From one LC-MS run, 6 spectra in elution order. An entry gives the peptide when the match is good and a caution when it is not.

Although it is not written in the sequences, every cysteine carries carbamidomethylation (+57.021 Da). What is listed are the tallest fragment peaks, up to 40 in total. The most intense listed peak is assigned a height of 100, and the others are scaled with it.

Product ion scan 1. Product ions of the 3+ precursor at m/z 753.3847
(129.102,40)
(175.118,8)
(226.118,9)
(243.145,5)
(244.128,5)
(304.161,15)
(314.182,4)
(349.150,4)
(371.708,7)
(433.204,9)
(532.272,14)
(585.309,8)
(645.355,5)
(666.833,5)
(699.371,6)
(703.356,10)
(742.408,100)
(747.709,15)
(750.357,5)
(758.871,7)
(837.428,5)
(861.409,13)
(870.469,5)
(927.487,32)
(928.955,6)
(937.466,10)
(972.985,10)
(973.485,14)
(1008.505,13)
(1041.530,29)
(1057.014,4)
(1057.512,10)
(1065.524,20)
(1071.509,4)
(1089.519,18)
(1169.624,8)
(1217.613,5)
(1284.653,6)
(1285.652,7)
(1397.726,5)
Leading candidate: KNAAGE(me)FELDKNGQPIVEER
How sure: 80%
Other possibilities: KNAAGEFE(me)LDKNGQPIVEER - 5%
Same sequence; the site is what is uncertain.
Marked peaks, taking the likeliest candidate:
742.408  y_6
927.487  y_8
1041.530  y_9
1065.524  y_19++
1089.519  b_10
304.161  y_2
747.709  p-NH3+++
973.485  y_17++ isotope
532.272  y_4
1008.505  y_18++
861.409  b_8
937.466  y_16++
972.985  y_17++
1057.512  y_19-NH3++ isotope
433.204  y_3
226.118  b_2-NH3
175.118  y_1
1169.624  y_10
371.708  y_6++
758.871  b_14++
1285.652  y_11 isotope
1284.653  y_11
699.371  y_12++
928.955  y_16-NH3++
244.128  int. DK
870.469  y_7
243.145  b_2
837.428  y_14++
1397.726  y_12
645.355  y_5
750.357  b_14-NH3++
1217.613  b_11
1057.014  y_19-NH3++
1071.509  b_10-H2O
314.182  b_3

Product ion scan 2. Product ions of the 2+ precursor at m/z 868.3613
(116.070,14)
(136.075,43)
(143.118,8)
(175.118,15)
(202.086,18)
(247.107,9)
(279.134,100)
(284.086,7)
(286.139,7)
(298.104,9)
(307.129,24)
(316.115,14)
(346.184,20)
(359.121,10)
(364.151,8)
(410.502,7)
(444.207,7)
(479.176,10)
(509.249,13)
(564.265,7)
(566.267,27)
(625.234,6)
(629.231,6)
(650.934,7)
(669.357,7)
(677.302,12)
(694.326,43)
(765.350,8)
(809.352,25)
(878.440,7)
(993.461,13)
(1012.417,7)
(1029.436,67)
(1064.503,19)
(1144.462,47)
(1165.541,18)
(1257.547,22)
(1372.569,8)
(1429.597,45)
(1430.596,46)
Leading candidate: YE(me)GDLDGYDQGYGNR
How sure: 90%
PTMs: methylation on E2
Elemental formula: C74H102N20O29
Monoisotopic mass: 1734.7122 Da
Share of listed intensity explained: 78%
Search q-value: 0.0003
Marked peaks:
279.134  a_2
1029.436  y_9
1144.462  y_10
1430.596  y_13 isotope
1429.597  y_13
694.326  y_6
136.075  imm(Y)
566.267  y_5
809.352  y_7
307.129  b_2
1257.547  y_11
346.184  y_3
175.118  y_1
316.115  int. E(me)GD
509.249  y_4
677.302  y_6-NH3
479.176  b_4
298.104  int. E(me)GD-H2O
364.151  b_3
1372.569  y_12
1012.417  y_9-NH3
286.139  int. GDL

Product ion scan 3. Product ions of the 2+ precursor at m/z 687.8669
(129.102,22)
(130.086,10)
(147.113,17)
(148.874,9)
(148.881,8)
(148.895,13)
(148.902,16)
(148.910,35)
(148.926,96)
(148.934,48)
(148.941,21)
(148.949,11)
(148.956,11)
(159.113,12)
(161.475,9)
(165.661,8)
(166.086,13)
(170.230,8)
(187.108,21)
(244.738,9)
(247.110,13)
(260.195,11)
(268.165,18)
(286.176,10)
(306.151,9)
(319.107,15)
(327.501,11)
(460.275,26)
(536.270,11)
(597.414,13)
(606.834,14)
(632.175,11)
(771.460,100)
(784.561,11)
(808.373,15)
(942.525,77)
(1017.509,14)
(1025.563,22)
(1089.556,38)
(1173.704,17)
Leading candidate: VSVM(ox)GNPTLGE(me)IK
How sure: 90%
PTMs: oxidation on M4 and methylation on E11
Elemental formula: C59H103N15O20S
Monoisotopic mass: 1373.7225 Da
Share of listed intensity explained: 48%
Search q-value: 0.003
Marked peaks:
771.460  y_7
942.525  y_9
1089.556  y_10
460.275  y_4
1025.563  y_10-CH4SO
129.102  y_1-H2O
187.108  b_2
268.165  b_3-H2O
147.113  y_1
319.107  int. M(ox)GN
247.110  int. VM(ox)
159.113  a_2
260.195  y_2
286.176  b_3
130.086  y_1-NH3

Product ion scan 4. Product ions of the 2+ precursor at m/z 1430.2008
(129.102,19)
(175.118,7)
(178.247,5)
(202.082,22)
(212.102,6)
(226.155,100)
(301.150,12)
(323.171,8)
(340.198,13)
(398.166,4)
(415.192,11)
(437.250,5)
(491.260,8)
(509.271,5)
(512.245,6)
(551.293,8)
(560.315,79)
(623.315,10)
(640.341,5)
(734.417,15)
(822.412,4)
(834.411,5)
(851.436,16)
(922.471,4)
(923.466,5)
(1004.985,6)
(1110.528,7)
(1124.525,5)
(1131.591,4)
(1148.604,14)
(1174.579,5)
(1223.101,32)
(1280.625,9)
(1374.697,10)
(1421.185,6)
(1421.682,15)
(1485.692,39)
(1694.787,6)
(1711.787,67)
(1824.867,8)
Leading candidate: SNVNPKPNPSLPEPTYSNTFN(deam)GTGGIR
How sure: 98%
PTMs: deamidation on N21
Elemental formula: C124H191N35O43
Monoisotopic mass: 2858.3835 Da
Share of listed intensity explained: 85%
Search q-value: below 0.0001
Marked peaks:
226.155  int. PK
560.315  y_6
1711.787  y_16
1485.692  y_14
1223.101  y_23++
202.082  b_2
851.436  b_8
1421.682  p-NH3++
1148.604  b_11
340.198  int. NPK
301.150  b_3
415.192  b_4
623.315  b_6-NH3
1374.697  b_13
1824.867  y_17
1110.528  y_21++
175.118  y_1
212.102  int. NP
1004.985  y_19++
512.245  b_5
1421.185  p-H2O++
1124.525  y_11
437.250  int. NPKP
834.411  b_8-NH3
1174.579  y_22++
509.271  int. PNPSL
640.341  b_6
822.412  y_8
398.166  b_4-NH3

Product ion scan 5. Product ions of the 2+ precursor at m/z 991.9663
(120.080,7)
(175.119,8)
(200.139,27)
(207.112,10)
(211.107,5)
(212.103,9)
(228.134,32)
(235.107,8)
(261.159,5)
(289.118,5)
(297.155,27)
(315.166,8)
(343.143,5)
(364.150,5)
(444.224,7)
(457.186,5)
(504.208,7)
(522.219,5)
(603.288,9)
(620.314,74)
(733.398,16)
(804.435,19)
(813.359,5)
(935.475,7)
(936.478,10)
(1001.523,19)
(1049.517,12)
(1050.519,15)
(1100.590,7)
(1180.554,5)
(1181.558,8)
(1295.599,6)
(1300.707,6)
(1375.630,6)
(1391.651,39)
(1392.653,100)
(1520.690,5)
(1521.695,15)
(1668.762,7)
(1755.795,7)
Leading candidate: NLSFEPNMNMALPANYR as its M+1 isotope
How sure: 90%
Other possibilities: NLSFEPN(deam)MNMALPANYR - 5%
The 1 Da shift has two readings: isotope or deamidation.
PTMs: none
Elemental formula: C86H132N24O26S2
Monoisotopic mass: 1980.9186 Da
Share of listed intensity explained: 85%
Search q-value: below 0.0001
Marked peaks, taking the likeliest candidate:
1392.653  y_12 isotope
620.314  y_5
1391.651  y_12
228.134  b_2
297.155  b_3-H2O
200.139  a_2
804.435  y_7
733.398  y_6
1050.519  y_9 isotope
1521.695  y_13 isotope
1049.517  y_9
207.112  int. SF-CO
936.478  y_8 isotope
603.288  y_5-NH3
212.103  int. PN
1181.558  y_10 isotope
235.107  int. SF
315.166  b_3
175.119  y_1
935.475  y_8
120.080  imm(F)
444.224  b_4-H2O
457.186  int. PNMN
211.107  b_2-NH3
1180.554  y_10
343.143  int. PNM
1520.690  y_13
364.150  int. SFE

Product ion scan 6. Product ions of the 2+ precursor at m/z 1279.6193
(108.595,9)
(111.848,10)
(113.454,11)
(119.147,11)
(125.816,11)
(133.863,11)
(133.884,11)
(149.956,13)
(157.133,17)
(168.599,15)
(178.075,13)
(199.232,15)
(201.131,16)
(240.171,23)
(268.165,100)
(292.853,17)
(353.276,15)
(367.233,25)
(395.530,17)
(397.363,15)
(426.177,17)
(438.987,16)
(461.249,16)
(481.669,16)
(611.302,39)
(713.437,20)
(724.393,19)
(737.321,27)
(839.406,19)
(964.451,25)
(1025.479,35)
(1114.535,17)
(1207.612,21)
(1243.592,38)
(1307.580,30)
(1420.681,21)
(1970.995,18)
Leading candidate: (+26)-LQVDELDADLIEDVNIEM(ox)SQAR
How sure: 90%
PTMs: an acetaldehyde adduct on the N-terminus and oxidation on M18
Monoisotopic mass: 2557.2218 Da
Share of listed intensity explained: 54%
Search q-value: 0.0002
Marked peaks:
268.165  b_2
611.302  b_5
1243.592  y_11-CH4SO
1025.479  b_9
1307.580  y_11
737.321  y_6
964.451  y_8
367.233  b_3
240.171  a_2
1420.681  y_12
839.406  b_7
724.393  b_6
461.249  y_4

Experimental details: The material is from Prevotella intermedia ATCC 25611 = DSM 20706. Cells lysed and fractionated; SDS-PAGE into 12 gel segments, in-gel trypsin digestion; Dionex UHPLC with Orbitrap Fusion Lumos, FAIMS, HCD/CID/ETD/EThcD. Experimental condition: strain: ATCC 25611. The proteins had been digested by trypsin. Tandem mass spectra were obtained on Orbitrap Fusion Lumos.